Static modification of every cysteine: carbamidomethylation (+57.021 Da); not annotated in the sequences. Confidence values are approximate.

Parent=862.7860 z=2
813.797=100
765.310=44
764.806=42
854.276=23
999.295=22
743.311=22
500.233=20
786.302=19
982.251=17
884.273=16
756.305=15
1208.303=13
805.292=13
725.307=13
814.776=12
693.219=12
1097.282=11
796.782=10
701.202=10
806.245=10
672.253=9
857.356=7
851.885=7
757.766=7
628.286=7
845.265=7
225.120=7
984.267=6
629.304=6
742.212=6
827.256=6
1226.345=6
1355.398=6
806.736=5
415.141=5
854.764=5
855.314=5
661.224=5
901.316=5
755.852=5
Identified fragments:
701.20,y5
982.25,y8
1097.28,y9
742.21,y12++
806.25,y13++
500.23,b4
628.29,b5
743.31,b6
857.36,b8
827.26,y7-H3PO4
884.27,y8-H3PO4
999.30,y9-H3PO4
1208.30,y10-NH3
693.22,y12-H3PO4++
225.12,b2-NH3
725.31,b6-H2O
813.80,parent-H3PO4++
854.28,parent-NH3++
Candidates, best first: {"LQEEQDGGS(ph)S(ph)DEDR": "very strong, 99%"}
Modified residues: phosphorylation on S9 and phosphorylation on S10; Explained intensity: 57%; Bond coverage: 7 of 13; Protein: Probable ATP-dependent RNA helicase DHX34 (DHX34, Q14147)

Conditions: The origin of the sample is Homo sapiens. Digestion enzyme: trypsin. Source instrument: autoflex.